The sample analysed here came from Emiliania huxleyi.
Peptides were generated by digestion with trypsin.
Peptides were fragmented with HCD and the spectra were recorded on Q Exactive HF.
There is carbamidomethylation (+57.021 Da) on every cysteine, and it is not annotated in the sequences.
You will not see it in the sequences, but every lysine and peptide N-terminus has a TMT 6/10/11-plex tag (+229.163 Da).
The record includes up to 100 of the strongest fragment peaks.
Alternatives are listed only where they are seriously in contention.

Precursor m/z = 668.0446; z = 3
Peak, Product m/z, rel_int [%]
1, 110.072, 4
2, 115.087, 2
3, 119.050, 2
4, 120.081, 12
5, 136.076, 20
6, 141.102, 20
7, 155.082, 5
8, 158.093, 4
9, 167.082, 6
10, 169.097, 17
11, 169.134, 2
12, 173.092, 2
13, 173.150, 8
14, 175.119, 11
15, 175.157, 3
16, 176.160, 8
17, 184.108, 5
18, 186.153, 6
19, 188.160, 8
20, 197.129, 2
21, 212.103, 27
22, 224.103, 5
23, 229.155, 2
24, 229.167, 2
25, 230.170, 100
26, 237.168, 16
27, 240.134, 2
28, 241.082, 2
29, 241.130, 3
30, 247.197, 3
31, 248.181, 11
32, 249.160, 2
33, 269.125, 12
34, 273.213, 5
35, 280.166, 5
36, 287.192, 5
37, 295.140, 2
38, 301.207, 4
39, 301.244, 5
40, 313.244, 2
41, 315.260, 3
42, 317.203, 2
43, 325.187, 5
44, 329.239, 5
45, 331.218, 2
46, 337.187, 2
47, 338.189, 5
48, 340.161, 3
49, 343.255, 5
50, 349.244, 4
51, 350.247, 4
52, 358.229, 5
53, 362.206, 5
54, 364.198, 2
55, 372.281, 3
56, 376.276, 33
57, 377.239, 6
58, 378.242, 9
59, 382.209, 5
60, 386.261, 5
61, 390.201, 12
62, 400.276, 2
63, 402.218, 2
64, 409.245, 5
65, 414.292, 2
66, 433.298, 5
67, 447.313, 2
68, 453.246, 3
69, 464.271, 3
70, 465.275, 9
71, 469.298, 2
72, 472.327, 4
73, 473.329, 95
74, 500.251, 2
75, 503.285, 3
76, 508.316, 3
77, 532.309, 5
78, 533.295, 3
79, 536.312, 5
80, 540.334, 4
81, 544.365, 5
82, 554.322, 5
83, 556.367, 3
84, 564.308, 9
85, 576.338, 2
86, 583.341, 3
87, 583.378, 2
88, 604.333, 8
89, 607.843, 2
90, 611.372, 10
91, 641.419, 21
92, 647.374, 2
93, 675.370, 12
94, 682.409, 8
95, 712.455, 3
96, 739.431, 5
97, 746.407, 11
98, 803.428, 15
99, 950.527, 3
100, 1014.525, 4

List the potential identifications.
VGM[+15.9949]AAAGPNLYAPAPK
Chance of being right: 99%
Could also be: none in contention

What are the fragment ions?
230.170 → intact tag
473.329 → y2
376.276 → y1
641.419 → y4
136.076 → Y immonium
237.168 → y2^2+
803.428 → b7
269.125 → int. GPN
675.370 → b5
746.407 → b6
611.372 → b5-CH4SO
604.333 → b4
682.409 → b6-CH4SO
739.431 → b7-CH4SO
544.365 → y3
301.244 → a1
382.209 → int. GPNL
329.239 → b1
325.187 → int. PNL
386.261 → b2
540.334 → b4-CH4SO
1014.525 → b9
533.295 → b3
950.527 → b9-CH4SO
340.161 → int. AGPN
712.455 → y5
647.374 → a5
240.134 → int. APA
469.298 → b3-CH4SO
576.338 → a4
337.187 → int. APAP

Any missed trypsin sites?
Missed cleavages: none.

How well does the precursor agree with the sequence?
A theoretical m/z of 668.0447 puts the error at -0.2 ppm.

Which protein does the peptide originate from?
Rab2, rab family GTPase (Rab2-1, R1DKC2), residues 187 to 202.